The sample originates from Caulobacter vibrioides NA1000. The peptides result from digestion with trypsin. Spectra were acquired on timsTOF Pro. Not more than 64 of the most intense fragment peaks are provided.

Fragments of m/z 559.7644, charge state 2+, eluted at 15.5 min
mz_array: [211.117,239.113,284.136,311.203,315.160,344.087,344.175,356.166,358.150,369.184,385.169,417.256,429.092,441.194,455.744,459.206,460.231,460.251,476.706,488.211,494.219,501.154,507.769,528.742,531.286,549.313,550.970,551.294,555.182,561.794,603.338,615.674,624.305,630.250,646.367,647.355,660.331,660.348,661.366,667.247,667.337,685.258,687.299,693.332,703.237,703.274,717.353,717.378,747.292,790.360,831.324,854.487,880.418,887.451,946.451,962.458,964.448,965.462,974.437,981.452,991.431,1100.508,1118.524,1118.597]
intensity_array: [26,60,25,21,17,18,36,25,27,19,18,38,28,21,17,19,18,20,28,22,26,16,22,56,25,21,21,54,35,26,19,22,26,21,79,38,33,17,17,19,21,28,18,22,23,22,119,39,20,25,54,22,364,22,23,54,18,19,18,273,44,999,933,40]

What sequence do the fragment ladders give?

The precursor at m/z 559.7644 with charge 2+ has a neutral mass of 1117.514 Da.

Beginning at water plus a proton (19.018), read the y ions from the C-terminus:
y? 531.286: +512.268 = a gap (residues unknown)
y? 660.331: +129.045 = E
y? 717.353: +57.022 = G
y? 880.418: +163.065 = Y
y? 981.452: +101.034 = T
Intact peptide (MH+) less the final y ion: 137.07 = H

Here is the b series, read from the N-terminus and starting from a proton (1.007):
b2 239.113: +238.106 = tentatively H + T, order unknown
b4 459.206: +220.093 = tentatively G + Y, order unknown
b6 703.274: +244.068 = tentatively D + E, order unknown
b7 831.324: +128.050 = Q
Final b -> MH+ less water: 269.19 = tentatively L/I + R, order unknown

From b 703.274, y 531.286 and the neutral mass: 115.03 = D

From these steps alone: HTYGEDQ[269.19 Da].

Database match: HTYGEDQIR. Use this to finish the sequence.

269.19: IR, 269.185 by calculation
Whole peptide: calculated 1117.515 Da, measured 1117.514.

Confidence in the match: confident, 99%
Fragment ions:
ion	m/z
a2	211.117
b2	239.113
b4-H2O	441.194
b4	459.206
y4	531.286
y5	660.331
b6-H2O	685.258
b6	703.274
y6	717.353
b7	831.324
y7	880.418
y8-NH3	964.448
y8	981.452
parent	1118.524